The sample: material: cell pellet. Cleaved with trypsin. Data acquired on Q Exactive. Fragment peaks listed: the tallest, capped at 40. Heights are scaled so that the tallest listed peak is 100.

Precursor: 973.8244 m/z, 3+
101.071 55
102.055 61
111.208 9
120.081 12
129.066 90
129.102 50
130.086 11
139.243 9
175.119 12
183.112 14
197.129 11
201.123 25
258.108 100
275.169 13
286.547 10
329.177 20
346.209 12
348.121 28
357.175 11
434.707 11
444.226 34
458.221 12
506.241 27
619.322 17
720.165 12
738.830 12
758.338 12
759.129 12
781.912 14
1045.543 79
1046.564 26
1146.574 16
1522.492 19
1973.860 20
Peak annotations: a2 = 101.071; imm E = 102.055; b2 = 129.066; y1-H2O = 129.102; y1-NH3 = 130.086; internal PV = 197.129; y2-NH3 = 201.123; b3 = 258.108; y3 = 275.169; y4-NH3 = 329.177; y4 = 346.209; internal TMD = 348.121; b4 = 357.175; internal VIC[Carbamidomethyl]A = 444.226; b5 = 458.221; y5 = 506.241; y6 = 619.322; y10 = 1045.543
Match: GAEVTMDISADLEELAKTPVMVIC[Carbamidomethyl]AGAK, fairly confident, 90%
Modified residues: carbamidomethylation on C24; Theoretical neutral mass: 2918.4439 Da; Precursor error: +2.6 ppm; Matched intensity: 75%; Bond coverage: 9 of 27; Protein match: Pseudouridine-5'-phosphate glycosidase (yeiN, A0A0B7GQT0); Residues: 136-163; Neutral mass: 2918.451 Da; Order taken from the database: G1-A2, M6-T18, P19-V22, G26-K28